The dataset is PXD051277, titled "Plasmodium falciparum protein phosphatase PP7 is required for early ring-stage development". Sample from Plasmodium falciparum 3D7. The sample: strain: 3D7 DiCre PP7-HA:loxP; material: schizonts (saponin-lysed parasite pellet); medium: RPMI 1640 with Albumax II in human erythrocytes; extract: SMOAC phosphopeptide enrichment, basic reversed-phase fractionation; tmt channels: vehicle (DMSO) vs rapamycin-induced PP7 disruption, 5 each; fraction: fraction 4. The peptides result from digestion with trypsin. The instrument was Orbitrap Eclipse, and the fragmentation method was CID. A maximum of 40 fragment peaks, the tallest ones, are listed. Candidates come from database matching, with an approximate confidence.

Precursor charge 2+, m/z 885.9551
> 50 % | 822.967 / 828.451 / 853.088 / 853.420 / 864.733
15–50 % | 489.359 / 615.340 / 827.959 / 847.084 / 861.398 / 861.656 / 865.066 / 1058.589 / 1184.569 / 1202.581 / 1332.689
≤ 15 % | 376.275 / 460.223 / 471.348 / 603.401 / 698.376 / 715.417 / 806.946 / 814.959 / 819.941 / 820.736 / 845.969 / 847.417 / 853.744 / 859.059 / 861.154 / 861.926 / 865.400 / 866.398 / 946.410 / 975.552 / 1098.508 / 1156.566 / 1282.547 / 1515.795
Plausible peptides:
1. (tmt)-RNDT(ph)LEEDLK(tmt): 90%
Modifications: a TMT 6/10/11-plex tag on the N-terminus, phosphorylation on T4 and a TMT 6/10/11-plex tag on K10
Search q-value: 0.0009
Taxon: Plasmodium falciparum
Neutral mass: 1769.896 Da
Residues the ladder does not order: R1-D3, L5-D8
Assigned peaks: 376.275 = y1; 471.348 = y2-H2O; 489.359 = y2; 615.340 = b3; 698.376 = b4-H3PO4; 715.417 = y4-H2O; 975.552 = y6; 1058.589 = y7-H3PO4; 1156.566 = y7; 1184.569 = b8-H3PO4; 1282.547 = b8